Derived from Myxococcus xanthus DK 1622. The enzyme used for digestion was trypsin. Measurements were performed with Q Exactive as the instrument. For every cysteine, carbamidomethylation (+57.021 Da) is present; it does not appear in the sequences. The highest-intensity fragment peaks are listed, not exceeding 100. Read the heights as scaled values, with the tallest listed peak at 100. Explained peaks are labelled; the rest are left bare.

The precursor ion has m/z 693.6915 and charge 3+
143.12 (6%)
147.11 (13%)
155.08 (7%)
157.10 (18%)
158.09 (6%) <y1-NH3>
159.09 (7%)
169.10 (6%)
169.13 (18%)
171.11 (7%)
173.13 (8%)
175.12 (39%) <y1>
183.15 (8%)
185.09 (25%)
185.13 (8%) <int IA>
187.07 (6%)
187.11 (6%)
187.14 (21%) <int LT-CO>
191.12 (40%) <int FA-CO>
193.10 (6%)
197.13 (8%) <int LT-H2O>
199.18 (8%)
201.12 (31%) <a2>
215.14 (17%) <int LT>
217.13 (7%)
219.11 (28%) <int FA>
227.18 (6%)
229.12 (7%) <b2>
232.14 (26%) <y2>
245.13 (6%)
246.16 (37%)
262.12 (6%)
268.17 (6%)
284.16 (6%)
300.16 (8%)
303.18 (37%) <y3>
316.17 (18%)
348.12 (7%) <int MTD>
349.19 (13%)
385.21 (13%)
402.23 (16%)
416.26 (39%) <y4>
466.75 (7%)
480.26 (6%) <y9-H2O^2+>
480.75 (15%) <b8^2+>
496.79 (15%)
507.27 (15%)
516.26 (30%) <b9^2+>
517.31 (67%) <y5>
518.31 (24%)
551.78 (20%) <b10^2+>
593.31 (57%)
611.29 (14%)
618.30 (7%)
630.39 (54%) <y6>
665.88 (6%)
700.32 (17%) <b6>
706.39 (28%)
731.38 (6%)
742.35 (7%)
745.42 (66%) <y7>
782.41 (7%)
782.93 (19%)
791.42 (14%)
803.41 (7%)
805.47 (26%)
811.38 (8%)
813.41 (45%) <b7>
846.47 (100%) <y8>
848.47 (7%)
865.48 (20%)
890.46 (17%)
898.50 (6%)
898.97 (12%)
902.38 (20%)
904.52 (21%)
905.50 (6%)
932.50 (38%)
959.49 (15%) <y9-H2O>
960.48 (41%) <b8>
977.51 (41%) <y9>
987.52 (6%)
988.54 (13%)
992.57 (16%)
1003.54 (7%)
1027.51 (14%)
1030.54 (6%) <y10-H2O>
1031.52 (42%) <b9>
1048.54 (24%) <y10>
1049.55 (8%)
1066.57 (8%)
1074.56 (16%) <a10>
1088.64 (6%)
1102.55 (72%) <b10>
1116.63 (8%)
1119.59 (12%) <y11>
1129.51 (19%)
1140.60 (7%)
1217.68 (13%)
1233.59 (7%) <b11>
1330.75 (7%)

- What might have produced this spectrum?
  DLGREELFAAMTDLTIAGR
Estimated confidence: near certain, 99%
Probably co-isolated: IGFHTDACLGGFVLPFAMK (3+, m/z 694.35): 147.11 is y1, 171.11 is b2, 349.19 is y3, 593.31 is y5, 706.39 is y6, 742.35 is b7, 805.47 is y7, 902.38 is b8, 1066.57 is y10, 1129.51 is b11